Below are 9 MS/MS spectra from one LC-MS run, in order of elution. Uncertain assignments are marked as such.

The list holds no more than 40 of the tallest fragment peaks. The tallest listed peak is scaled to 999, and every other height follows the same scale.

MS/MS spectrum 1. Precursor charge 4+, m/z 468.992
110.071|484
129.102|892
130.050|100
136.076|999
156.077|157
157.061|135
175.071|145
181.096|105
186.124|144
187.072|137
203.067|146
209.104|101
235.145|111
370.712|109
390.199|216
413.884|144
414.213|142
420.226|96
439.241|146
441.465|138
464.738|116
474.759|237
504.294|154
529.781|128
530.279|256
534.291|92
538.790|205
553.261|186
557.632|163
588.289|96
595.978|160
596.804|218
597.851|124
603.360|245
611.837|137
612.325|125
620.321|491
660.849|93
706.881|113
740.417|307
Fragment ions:
136.076: imm Y
175.071: a2
187.072: y2-H2O
203.067: b2
390.199: y4
464.738: precursor-NH3^4+
530.279: b9-H2O^2+
553.261: y5
557.632: y14^3+
588.289: b10-NH3^2+
595.978: y15^3+
596.804: b10^2+
660.849: b11^2+
Candidates:
1. SDAKKRDIYDKYGKEG (strong, 90%)
PTMs: none
Monoisotopic mass: 1871.9377 Da
Share of listed intensity explained: 35%
Bonds covered: 5 of 15
Species: Homo sapiens
Order not fixed by the main ion series: A3-D10, G13-G16

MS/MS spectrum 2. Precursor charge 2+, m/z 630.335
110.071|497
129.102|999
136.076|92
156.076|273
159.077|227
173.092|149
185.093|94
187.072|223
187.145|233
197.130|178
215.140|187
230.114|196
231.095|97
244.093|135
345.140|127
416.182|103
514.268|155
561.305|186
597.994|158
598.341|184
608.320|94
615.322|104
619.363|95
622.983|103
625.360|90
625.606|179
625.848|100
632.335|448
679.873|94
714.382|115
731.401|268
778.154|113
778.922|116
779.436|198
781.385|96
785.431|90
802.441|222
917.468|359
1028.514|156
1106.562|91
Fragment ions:
187.145: a2
197.130: b2-H2O
215.140: b2
230.114: y2-H2O
231.095: y2-NH3
345.140: y3-NH3
416.182: y4-NH3
514.268: y10-H2O^2+
561.305: y5
632.335: y6
714.382: y7-NH3
731.401: y7
802.441: y8
917.468: y9
Candidates:
1. LTQDAVAKANQT (very strong, 99%)
PTMs: none
Monoisotopic mass: 1258.6517 Da
Share of listed intensity explained: 38%
Bonds covered: 6 of 11
Species: Homo sapiens
Order not fixed by the main ion series: L1-T2, K8-T12

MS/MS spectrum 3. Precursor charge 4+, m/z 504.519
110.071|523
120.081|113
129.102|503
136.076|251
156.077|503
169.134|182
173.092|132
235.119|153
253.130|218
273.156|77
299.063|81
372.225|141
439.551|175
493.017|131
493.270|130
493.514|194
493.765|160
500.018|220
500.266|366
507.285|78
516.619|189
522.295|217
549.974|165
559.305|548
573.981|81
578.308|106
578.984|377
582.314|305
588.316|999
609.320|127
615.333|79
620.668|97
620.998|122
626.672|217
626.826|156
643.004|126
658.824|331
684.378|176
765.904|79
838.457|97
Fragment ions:
110.071: imm H
136.076: imm Y
156.077: y1
173.092: b2
235.119: y2-H2O
253.130: y2
500.018: precursor-H2O^4+
500.266: precursor-H2O^4+ iso1
516.619: b14^3+
559.305: b15^3+
588.316: b16^3+
620.668: b17^3+
620.998: b17^3+ iso1
684.378: b13-NH3^2+
765.904: b14-NH3^2+
838.457: b15^2+
Candidates:
1. ATNRGITRIRGTSYQSPH (strong, 90%)
PTMs: none
Monoisotopic mass: 2014.0457 Da
Share of listed intensity explained: 52%
Bonds covered: 5 of 17
Species: Homo sapiens
Order not fixed by the main ion series: A1-T2, N3-Y14

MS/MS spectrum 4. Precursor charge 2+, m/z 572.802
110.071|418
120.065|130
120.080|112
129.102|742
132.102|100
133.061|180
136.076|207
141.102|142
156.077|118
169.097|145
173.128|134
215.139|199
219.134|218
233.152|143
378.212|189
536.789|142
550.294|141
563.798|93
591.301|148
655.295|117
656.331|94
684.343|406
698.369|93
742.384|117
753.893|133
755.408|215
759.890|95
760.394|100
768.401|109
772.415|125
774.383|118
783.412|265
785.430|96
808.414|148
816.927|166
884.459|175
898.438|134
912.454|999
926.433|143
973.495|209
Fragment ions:
120.065: y1
215.139: y2-H2O
233.152: y2
563.798: precursor-H2O^2+
684.343: b6
742.384: y7-H2O
760.394: y7
783.412: b7
884.459: a8
912.454: b8
Candidates:
1. LDRANNVELT (strong, 95%)
PTMs: none
Monoisotopic mass: 1143.5884 Da
Share of listed intensity explained: 34%
Bonds covered: 5 of 9
Species: Homo sapiens
Order not fixed by the main ion series: L1-R3, A4-N6

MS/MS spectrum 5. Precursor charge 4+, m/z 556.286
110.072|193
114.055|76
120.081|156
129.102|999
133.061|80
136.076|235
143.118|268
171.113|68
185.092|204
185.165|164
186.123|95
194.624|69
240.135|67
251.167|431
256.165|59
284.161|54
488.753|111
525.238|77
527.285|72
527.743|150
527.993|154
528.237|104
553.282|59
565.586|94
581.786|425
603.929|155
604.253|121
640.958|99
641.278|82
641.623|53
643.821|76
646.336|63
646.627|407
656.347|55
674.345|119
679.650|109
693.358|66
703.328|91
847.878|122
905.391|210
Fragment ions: none made
Candidates: unidentified

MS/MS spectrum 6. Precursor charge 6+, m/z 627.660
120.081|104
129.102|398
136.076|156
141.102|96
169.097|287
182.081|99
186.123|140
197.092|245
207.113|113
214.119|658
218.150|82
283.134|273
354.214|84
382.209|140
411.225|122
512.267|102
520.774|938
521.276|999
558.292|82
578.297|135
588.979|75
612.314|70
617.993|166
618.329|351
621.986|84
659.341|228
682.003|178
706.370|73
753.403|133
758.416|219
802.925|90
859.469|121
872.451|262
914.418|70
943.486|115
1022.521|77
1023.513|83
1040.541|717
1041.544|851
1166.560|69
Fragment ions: none made
Candidates: unknown
Seems to contain ions of: VNPANVTFKTY, 2+, precursor 627.33. Ions: y1 182.081, b2 214.119, b4 382.209, y3 411.225, y4 558.292, y5 659.341, y7 872.451, y8 943.486, y9 1040.541

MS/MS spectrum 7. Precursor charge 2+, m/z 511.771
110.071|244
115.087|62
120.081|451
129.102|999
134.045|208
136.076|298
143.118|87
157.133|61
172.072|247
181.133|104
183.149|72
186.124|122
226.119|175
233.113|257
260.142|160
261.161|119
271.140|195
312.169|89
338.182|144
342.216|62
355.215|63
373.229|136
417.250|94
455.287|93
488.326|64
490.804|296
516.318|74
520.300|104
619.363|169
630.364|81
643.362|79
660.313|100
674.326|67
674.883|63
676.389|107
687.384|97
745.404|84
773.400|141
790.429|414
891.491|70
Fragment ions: none made
Candidates: not identified

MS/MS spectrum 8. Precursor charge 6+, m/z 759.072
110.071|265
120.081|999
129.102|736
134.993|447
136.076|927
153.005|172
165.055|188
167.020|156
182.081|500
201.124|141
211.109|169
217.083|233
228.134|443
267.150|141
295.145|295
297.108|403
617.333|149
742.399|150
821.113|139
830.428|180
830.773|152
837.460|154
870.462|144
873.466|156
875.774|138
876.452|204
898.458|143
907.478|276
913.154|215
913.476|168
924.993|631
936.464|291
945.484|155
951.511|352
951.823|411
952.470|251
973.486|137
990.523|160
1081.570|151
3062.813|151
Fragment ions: none made
Candidates: unknown

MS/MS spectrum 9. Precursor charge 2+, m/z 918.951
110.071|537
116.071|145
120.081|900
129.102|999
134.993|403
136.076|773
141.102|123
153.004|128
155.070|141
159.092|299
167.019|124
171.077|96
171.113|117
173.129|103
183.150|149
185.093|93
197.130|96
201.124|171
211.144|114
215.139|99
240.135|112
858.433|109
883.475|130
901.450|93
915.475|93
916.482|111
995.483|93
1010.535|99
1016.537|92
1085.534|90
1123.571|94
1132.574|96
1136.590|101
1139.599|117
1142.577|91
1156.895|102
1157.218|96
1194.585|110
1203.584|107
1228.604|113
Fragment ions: none made
Candidates: no reliable match

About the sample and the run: Species in the dataset: Escherichia coli and Homo sapiens. Sample conditions: strain: A549; material: cells. Data were acquired on peptides that had not been treated with a protease. Setup: Orbitrap Exploris 480, HCD.